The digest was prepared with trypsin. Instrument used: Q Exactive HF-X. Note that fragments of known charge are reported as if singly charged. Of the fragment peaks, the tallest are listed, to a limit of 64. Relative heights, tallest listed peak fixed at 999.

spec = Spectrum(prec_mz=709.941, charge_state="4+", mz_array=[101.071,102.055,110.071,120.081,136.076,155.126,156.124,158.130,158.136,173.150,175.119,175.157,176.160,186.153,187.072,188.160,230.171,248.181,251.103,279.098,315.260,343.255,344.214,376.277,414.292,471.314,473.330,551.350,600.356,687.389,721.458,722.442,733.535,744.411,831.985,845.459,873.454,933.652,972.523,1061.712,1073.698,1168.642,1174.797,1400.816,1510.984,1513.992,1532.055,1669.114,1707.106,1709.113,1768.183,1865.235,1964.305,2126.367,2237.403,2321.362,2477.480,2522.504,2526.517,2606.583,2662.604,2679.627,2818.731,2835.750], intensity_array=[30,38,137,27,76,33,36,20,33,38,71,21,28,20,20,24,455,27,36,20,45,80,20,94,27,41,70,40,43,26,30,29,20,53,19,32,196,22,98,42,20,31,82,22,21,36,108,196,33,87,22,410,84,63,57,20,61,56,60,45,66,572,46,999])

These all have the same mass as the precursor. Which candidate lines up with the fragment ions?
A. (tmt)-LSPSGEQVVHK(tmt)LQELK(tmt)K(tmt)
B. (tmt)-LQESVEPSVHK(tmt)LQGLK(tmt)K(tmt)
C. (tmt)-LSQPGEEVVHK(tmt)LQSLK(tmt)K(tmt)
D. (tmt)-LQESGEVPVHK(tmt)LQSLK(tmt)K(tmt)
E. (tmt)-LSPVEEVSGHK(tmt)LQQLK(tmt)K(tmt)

Candidate D. b and y ions that find a matching peak: 3 for A, 7 for B, 11 for C, 20 for D and 3 for E.

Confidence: secure
Fragment matches: immonium Q 101.071, immonium E 102.055, immonium H 110.071, cleaved tag 230.171, a1 315.260, b1 343.255, y1 376.277, b2 471.314, b3 600.356, b4 687.389, y2 733.535, b5 744.411, b11++ 831.985, a6 845.459, b6 873.454, y4 933.652, b7 972.523, y5 1061.712, b9 1168.642, y6 1174.797, y7 1532.055, y8 1669.114, y9 1768.183, y10 1865.235, y11 1964.305, y14 2237.403, y16-NH3 2477.480